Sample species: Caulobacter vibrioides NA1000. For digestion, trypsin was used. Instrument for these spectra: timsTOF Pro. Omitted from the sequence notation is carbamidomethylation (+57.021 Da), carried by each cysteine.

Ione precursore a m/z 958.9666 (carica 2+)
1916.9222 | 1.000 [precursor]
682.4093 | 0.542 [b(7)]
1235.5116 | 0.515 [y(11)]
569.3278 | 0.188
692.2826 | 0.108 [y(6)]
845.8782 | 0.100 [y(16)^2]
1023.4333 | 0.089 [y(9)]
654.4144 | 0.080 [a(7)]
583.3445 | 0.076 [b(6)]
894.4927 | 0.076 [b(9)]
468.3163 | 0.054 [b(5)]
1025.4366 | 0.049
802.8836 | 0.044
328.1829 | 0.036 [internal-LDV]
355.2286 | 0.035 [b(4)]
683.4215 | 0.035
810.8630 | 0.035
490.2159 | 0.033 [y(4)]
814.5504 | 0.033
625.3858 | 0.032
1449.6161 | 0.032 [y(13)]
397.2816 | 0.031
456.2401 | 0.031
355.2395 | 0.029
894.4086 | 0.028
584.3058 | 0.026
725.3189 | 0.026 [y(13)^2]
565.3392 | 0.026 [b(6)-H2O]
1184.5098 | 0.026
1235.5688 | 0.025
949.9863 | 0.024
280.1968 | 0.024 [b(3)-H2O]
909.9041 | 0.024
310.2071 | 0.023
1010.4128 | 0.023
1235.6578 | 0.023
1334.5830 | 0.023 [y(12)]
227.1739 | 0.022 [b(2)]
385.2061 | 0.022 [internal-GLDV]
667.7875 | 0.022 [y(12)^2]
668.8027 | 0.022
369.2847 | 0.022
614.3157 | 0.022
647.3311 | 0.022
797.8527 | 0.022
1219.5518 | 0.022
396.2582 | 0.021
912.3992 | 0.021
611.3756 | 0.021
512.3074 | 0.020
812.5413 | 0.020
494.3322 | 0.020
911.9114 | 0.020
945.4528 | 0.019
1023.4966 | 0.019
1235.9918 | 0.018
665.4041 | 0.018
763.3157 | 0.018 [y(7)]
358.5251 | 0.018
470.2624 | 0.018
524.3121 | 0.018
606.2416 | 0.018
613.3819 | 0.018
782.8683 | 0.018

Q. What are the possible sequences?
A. ILAGLDVPDPYASDEEGR
Certainty: 99%
Competing matches: none in contention

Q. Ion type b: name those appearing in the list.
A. b2, b4, b5, b6, b7 and b9.

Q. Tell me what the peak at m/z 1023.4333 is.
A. It is y(9) at m/z 1023.4333: the last 9 residues (PYASDEEGR), charge 1+.

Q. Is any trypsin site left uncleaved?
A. None were missed.

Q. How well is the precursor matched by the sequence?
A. The m/z calculates to 958.9654, so the error is +1.2 ppm.